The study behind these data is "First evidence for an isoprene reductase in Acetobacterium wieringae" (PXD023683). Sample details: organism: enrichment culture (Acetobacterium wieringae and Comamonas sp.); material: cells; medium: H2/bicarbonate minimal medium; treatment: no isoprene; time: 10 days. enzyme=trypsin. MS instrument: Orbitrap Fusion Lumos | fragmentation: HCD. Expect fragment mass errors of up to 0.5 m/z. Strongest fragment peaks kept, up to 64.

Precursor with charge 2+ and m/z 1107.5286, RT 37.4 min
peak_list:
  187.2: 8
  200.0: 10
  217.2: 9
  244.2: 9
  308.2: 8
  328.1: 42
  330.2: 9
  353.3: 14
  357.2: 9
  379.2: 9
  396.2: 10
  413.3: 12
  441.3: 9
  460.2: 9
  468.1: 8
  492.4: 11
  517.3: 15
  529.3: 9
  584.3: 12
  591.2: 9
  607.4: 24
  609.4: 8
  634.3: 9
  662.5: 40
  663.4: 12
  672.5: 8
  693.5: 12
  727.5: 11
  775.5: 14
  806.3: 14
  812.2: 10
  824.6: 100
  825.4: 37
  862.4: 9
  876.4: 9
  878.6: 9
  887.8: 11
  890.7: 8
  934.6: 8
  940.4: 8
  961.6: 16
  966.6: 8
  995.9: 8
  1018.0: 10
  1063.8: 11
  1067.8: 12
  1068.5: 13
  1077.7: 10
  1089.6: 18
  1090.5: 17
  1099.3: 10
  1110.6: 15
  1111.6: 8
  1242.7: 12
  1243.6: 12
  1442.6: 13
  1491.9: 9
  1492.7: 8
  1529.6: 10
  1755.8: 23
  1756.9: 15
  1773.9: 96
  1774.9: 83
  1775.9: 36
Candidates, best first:
  AGAQIPFSSINYGMDTSIEGR [90%]
Formula: C95H148N26O33S
Calculated monoisotopic mass: 2213.0423 Da
Bonds covered: 7 of 20
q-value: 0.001
Precursor neutral mass: 2213.043 Da
Order taken from the database: A1-A3, P6-F7, S9-I10, N11-D15, T16-R21
Peak annotations:
  1773.9 y16
  1774.9 y16 13C
  328.1 b4
  662.5 y6
  1755.8 y16-H2O
  1756.9 y16-H2O 13C
  1110.6 y10-H2O
  1442.6 y13
  1068.5 b11-H2O
  1242.7 y11
  663.4 y6 13C
  1243.6 y11 13C
  413.3 a5
  887.8 y16²⁺
  200.0 b3
  1529.6 y14
  441.3 b5
  878.6 y16-H2O²⁺
  890.7 y8-H2O